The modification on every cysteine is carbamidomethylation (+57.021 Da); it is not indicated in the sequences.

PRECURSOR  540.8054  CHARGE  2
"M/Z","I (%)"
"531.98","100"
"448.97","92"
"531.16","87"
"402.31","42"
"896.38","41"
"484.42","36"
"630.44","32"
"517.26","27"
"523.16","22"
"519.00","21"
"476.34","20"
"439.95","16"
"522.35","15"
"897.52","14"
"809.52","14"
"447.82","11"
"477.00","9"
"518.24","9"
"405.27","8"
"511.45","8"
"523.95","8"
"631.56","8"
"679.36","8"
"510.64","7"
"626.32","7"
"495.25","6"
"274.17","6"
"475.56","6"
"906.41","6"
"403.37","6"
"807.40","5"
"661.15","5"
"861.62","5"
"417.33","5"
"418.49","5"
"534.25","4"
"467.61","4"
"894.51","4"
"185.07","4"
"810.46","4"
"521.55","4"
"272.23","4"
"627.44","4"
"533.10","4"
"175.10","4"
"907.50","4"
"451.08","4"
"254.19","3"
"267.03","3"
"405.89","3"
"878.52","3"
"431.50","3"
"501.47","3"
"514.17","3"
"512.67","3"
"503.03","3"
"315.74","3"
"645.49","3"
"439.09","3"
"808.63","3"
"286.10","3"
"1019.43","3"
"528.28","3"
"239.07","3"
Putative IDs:
1) LASYLDK(+15.99)VR (firm, 98%)
Modified residues: oxidation on K7; Theoretical neutral mass: 1079.5975 Da; Bond coverage: 5 of 8; Residues the ladder does not order: Y4-K7
Peak labels:
y1 175.10
b2 185.07
b3-H2O 254.19
b3 272.23
y2 274.17
y6++ 405.27
b4-H2O 417.33
y7-H2O++ 439.95
y7++ 448.97
y8++ 484.42
prec-H2O++ 531.98
b7 807.40
y6 809.52
y6 iso1 810.46
y7 896.38
y7 iso1 897.52
b8 906.41
b8 iso1 907.50

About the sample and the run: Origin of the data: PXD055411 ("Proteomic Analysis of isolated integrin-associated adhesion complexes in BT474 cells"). The sample was obtained from Homo sapiens. The sample: strain: BT474; material: isolated integrin-associated adhesion complexes. Tandem mass spectra were obtained on LTQ FT. Fragment masses are of low resolution, good to about 0.5 m/z.